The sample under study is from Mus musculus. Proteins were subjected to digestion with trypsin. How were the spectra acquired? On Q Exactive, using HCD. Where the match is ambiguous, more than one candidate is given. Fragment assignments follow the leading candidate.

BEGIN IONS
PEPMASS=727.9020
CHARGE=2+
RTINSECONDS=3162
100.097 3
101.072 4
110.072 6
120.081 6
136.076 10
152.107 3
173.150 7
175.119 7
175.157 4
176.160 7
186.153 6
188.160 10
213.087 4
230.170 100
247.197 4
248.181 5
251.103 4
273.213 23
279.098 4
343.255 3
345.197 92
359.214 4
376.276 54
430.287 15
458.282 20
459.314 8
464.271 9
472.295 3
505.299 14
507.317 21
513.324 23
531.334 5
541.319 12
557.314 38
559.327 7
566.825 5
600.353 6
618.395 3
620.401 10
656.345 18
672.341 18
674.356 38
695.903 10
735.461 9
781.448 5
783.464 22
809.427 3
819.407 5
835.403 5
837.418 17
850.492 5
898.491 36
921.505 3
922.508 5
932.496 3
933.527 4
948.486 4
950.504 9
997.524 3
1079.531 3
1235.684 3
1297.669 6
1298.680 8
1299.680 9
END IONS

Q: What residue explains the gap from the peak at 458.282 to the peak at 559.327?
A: The gap is 101.045, which matches threonine (T), residue mass 101.048.

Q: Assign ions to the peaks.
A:
y_1 +K(+229.16) 376.276
y_2 +M 507.317
y_6 997.524
b_1 +(+229.16)-D 345.197
b_2 +I 458.282
b_3 +T 559.327
b_6 +YEP 948.486
b_7 +M 1079.531
b_3-H2O 541.319
a_2 430.287
a_3 531.334
imm(Y) 136.076
whole tag 230.170

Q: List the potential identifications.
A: (+229.16)-DITYEPMK(+229.16) (confidence 95%)

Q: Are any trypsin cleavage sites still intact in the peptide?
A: None present.

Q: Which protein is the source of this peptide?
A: BTB/POZ domain-containing protein KCTD19 (Kctd19, Q562E2), residues 357 to 364.

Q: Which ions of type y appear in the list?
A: y1, y2 and y6.

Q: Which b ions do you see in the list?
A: b1, b2, b3, b6 and b7.